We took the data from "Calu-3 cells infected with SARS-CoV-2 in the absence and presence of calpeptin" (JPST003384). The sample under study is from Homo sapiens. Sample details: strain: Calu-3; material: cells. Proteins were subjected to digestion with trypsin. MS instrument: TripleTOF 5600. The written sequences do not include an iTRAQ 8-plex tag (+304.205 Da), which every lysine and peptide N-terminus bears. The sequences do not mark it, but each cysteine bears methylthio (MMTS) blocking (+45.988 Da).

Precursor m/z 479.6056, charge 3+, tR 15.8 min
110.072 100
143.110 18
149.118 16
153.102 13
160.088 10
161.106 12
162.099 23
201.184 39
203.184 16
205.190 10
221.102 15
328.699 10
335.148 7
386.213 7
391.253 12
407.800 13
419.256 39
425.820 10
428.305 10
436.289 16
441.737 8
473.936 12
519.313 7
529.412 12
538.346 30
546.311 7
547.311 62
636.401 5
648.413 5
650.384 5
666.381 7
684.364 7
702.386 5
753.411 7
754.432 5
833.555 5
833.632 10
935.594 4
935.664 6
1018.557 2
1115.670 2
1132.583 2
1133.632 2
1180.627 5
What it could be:
- NQHSQSK, fairly confident
Elemental formula: C46[13C]14H101N19[15N]2O19 | Error: -3.0 ppm | Share of listed intensity explained: 45% | Bonds covered: 5 of 6 | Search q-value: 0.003 | Source protein: Tetratricopeptide repeat protein 1 (TTC1, Q99614) | Measured neutral mass: 1435.795 Da | Stretches of unproven order: S6-K7
Ion assignments:
ion	m/z
imm(H)	110.07
b2	547.31
b1	419.26
y2	538.35
prec-NH3³⁺	473.94
a1	391.25
b4²⁺	386.21
a2	519.31
b3	684.36
y6	1018.56